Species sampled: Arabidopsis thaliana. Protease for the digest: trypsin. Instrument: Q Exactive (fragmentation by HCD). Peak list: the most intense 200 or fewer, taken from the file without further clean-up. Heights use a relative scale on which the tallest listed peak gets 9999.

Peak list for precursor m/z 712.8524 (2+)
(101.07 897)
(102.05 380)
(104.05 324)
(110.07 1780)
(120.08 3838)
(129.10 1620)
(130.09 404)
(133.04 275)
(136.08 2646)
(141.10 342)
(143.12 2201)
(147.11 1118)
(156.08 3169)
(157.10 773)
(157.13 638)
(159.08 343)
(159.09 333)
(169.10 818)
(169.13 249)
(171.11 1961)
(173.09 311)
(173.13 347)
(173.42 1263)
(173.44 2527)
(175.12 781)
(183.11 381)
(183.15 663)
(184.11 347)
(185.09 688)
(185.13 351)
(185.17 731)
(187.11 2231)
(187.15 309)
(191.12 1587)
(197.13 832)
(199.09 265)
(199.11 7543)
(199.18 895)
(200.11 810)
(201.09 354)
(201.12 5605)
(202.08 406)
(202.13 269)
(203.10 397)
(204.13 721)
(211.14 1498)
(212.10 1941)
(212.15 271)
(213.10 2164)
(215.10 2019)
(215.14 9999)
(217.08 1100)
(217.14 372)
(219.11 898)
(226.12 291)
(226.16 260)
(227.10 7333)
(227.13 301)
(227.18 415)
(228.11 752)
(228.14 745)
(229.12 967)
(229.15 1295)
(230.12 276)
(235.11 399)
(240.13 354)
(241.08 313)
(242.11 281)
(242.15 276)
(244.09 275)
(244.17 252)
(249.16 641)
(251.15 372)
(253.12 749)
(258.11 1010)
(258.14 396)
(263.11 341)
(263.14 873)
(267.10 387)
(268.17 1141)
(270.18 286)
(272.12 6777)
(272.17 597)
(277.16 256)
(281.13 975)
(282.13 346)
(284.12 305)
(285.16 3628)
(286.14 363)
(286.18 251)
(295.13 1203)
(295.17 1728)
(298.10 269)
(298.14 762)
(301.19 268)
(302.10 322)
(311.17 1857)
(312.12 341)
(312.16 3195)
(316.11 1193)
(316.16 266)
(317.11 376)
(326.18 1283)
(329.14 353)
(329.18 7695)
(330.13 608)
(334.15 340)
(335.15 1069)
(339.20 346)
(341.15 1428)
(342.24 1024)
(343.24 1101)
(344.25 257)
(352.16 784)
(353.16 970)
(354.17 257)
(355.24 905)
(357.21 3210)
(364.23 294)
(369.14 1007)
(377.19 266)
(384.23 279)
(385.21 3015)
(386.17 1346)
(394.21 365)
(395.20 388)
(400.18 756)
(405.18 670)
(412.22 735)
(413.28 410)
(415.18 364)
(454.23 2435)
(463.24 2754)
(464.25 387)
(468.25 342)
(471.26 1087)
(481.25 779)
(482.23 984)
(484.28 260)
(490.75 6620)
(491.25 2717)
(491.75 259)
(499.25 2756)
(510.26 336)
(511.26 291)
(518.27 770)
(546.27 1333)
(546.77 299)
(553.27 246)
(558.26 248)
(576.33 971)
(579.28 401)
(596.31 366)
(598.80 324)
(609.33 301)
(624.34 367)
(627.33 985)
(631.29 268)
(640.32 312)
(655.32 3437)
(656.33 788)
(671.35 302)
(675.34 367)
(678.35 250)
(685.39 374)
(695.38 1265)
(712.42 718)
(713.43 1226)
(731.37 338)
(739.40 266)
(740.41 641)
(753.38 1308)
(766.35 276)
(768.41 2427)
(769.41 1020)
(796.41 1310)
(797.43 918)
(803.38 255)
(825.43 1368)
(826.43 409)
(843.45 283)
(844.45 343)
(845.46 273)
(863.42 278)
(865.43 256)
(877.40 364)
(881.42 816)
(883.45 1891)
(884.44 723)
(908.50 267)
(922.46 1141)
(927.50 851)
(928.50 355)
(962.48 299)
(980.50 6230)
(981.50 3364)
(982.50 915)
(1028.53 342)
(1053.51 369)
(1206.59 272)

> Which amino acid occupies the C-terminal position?
H, histidine.

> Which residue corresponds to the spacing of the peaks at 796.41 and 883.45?
The match is serine (S): gap 87.04, residue mass 87.03.

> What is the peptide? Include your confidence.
{"FAPEPSGYLHIGH": 0.99}

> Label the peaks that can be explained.
102.05 Imm-E
110.07 Imm-H
120.08 Imm-F
136.08 Imm-Y
156.08 y1
191.12 a2
213.10 y2
219.11 b2
242.11 internal PSG
298.14 internal APE
326.18 y3
364.23 internal LHI
395.20 internal APEP
405.18 internal PSGY
463.24 y4
464.25 y4 isotope
490.75 y9²⁺
491.25 y9²⁺ isotope
491.75 y9²⁺ 2nd isotope
518.27 internal PSGYL
546.27 y10-H2O²⁺
576.33 y5
655.32 internal PSGYLH
656.33 internal PSGYLH isotope
739.40 y6
796.41 y7
865.43 y8-H2O
883.45 y8
884.44 y8 isotope
962.48 b9
980.50 y9
981.50 y9 isotope
1206.59 y11